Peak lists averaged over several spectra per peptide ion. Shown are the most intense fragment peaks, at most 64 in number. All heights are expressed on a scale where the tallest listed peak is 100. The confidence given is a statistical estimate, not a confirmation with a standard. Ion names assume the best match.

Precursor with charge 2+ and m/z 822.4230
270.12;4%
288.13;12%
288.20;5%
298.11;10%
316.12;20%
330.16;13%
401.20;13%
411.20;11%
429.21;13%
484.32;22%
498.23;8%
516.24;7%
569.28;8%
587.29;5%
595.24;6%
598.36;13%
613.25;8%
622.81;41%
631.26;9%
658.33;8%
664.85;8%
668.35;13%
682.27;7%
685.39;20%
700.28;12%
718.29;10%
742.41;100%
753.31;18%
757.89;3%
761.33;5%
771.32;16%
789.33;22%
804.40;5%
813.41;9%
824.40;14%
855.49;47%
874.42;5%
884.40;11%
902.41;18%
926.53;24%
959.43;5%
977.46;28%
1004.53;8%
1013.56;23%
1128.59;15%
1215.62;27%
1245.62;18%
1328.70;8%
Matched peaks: y2 +LR at 288.20, y4 +PV at 484.32, y5 +N at 598.36, y6 +S at 685.39, y7 +G at 742.41, y8 +I at 855.49, y9 +A at 926.53, y10 +S at 1013.56, y11 +D at 1128.59, y12 +S at 1215.62, y13 +L at 1328.70, y13^2 at 664.85, y14^2 +W at 757.89, b2 +EW at 316.12, b3 +L at 429.21, b4 +S at 516.24, b5 +D at 631.26, b6 +S at 718.29, b7 +A at 789.33, b8 +I at 902.41, b9 +G at 959.43, b2-18 at 298.11, b3-18 at 411.20, b4-18 at 498.23, b5-18 at 613.25, b6-18 at 700.28, b7-18 at 771.32, b8-18 at 884.40, a2 at 288.13, a7 at 761.33, a8 at 874.42, prec-18^2 at 813.41
Ranking:
1. EWLSDSAIGSNPVLR (confidence 99%)
Calculated mass: 1642.8315 Da
Backbone bonds with an ion: 12 of 14
Residues the ladder does not order: P12-V13, L14-R15

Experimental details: Taxon: Zea mays. Frag. method: CID.